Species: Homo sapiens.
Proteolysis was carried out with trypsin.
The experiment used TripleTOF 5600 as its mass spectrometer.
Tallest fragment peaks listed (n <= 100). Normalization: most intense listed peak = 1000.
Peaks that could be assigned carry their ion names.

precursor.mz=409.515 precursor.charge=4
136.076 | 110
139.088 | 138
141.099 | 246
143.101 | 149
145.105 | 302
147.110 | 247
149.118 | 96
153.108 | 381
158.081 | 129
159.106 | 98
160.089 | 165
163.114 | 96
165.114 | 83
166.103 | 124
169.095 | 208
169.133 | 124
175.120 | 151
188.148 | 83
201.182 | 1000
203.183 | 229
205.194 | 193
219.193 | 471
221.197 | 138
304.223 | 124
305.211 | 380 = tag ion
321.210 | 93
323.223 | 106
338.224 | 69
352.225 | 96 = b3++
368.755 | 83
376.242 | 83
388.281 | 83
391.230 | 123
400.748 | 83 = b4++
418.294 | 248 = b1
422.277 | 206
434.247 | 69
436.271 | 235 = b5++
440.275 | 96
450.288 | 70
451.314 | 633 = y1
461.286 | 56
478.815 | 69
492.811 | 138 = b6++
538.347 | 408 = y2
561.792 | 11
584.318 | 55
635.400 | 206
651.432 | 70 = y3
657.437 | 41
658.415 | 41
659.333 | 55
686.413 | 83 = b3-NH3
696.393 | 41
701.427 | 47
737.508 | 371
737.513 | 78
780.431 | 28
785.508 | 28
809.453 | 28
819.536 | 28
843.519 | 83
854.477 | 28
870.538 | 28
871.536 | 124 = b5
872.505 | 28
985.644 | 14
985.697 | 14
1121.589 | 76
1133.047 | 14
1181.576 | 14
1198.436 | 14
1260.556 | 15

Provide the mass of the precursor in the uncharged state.
1634.031 Da = 4 × (m/z − 1.00728).

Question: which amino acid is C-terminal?
That is lysine (K).

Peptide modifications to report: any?
Yes (an iTRAQ 8-plex tag on the N-terminus and an iTRAQ 8-plex tag on K9).

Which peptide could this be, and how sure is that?
#1 [iTRAQ8plex]-IREPALLSK[iTRAQ8plex] 0.99

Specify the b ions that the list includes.
b1, b3, b4, b5 and b6.

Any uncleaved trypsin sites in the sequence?
After R2; 1 in total.